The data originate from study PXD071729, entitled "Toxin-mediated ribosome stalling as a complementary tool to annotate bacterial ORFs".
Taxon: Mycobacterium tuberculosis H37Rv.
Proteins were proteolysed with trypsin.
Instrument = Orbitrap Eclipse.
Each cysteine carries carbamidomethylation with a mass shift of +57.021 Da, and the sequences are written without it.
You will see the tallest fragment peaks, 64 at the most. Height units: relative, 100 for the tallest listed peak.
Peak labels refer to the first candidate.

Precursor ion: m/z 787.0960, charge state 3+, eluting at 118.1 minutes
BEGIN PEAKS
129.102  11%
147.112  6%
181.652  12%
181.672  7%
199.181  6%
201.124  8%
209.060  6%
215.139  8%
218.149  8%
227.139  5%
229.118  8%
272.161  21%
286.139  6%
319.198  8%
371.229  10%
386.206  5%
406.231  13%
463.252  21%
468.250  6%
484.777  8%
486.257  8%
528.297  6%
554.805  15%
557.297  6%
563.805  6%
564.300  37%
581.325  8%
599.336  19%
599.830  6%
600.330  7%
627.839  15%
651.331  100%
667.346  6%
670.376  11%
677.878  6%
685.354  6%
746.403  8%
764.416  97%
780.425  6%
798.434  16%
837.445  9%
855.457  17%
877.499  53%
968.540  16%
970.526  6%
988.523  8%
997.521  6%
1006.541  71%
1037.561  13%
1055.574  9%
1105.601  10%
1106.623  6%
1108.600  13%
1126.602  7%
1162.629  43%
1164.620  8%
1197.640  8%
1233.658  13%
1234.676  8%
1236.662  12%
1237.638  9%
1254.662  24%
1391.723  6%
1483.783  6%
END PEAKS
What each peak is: y1 +K (147.11), y2 +A (218.15), y3 +T (319.20), y4 +S (406.23), y5 +G (463.25), y6 +T (564.30), y7 +S (651.33), y8 +I (764.42), y9 +I (877.50), y10 +E (1006.54), y11 +V (1105.60), y12 +G (1162.63), y13 +A (1233.66), y15 +SA (1391.72), b3 +TGL (272.16), b4 +V (371.23), b5 +D (486.26), b6 +L (599.34), b7 +A (670.38), b8 +Q (798.43), b9 +G (855.46), b10 +L (968.54), b11 +S (1055.57), b12 +A (1126.60), b13 +A (1197.64), b14 +G (1254.66), y1-H2O (129.10), y2-NH3 (201.12), y8-H2O (746.40), y10-H2O (988.52), b5-H2O (468.25), b6-H2O (581.33), b8-H2O (780.43), b9-H2O (837.45), b11-H2O (1037.56), b12-H2O (1108.60), b14-H2O (1236.66), b14-NH3 (1237.64), int DL (229.12), int GVE (286.14), int QGLS (386.21)
Possible sequences:
1. TGLVDLAQGLSAAGVEIISTGSTAK - high, 99%
Modified residues: none | Calculated monoisotopic mass: 2358.2642 Da | Error: +0.8 ppm | Share of listed intensity explained: 82% | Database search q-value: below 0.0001 | Protein: Bifunctional purine biosynthesis protein PurH (purH, P9WHM7) | Residues: 21-45 | Protein's organism: Mycobacterium tuberculosis | Neutral mass: 2358.266 Da